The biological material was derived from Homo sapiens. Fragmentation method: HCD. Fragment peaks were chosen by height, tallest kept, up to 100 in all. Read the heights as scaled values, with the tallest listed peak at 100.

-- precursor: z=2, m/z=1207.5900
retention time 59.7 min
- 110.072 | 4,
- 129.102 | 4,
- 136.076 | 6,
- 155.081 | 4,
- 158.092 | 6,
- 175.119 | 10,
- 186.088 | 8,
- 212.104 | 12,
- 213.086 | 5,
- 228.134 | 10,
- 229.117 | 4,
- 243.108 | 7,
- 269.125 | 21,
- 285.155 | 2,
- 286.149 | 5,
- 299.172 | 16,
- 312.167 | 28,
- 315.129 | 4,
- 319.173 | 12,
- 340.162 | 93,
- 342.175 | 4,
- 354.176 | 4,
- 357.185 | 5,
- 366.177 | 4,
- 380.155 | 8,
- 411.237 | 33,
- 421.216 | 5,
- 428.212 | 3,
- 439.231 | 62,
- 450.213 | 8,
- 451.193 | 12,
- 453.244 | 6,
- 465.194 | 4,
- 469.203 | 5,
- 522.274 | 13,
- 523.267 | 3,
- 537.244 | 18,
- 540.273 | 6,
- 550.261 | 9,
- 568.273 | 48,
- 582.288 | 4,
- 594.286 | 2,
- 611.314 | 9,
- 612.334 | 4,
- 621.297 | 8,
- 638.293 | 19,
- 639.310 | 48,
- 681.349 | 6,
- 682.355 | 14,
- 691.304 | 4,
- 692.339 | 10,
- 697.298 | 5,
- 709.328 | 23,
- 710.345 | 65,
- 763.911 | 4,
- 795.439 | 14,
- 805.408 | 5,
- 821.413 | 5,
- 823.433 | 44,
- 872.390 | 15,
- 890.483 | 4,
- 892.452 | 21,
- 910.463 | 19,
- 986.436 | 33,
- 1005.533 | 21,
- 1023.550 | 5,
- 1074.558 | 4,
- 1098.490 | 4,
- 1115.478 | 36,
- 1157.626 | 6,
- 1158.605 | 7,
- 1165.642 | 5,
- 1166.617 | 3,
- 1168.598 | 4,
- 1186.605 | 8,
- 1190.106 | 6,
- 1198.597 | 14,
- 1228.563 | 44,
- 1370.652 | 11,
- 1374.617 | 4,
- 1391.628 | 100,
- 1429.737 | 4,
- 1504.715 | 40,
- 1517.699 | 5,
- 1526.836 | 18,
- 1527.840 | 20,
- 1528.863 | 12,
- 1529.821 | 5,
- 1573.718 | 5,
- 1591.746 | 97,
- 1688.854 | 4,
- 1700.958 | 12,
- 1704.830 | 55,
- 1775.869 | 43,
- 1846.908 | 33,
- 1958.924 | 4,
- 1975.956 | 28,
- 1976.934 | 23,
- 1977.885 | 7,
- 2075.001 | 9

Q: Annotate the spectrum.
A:
imm. Y	136.076
b2	155.081
y1-NH3	158.092
y1	175.119
int GGA	186.088
b3	212.104
int GAV	228.134
int VE	229.117
int GGGA	243.108
b4	269.125
int GGAV	285.155
a5	312.167
y3	319.173
b5	340.162
a6	411.237
b6-H2O	421.216
b6	439.231
y4	450.213
y5	537.244
b7-H2O	550.261
b7	568.273
a8	611.314
b8-H2O	621.297
y6	638.293
b8	639.310
a9	682.355
b9-H2O	692.339
y7	709.328
b9	710.345
a10	795.439
b10	823.433
y8	872.390
b11-H2O	892.452
b11	910.463
y9	986.436
b12-H2O	1005.533
b12	1023.550
y10	1115.478
b13-H2O	1168.598
b13	1186.605
y11	1228.563
y12	1391.628
y13	1504.715
y14	1591.746
y15	1704.830
y16	1775.869
y17	1846.908
y18-NH3	1958.924
y18	1975.956
y19	2075.001

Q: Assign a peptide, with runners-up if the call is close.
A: PGGGAVEAALSIYLENYATSMGSR
Confidence: 99%

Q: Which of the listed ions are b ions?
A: b2, b3, b4, b5, b6, b7, b8, b9, b10, b11, b12 and b13.

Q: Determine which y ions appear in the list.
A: y1, y3, y4, y5, y6, y7, y8, y9, y10, y11, y12, y13, y14, y15, y16, y17, y18 and y19.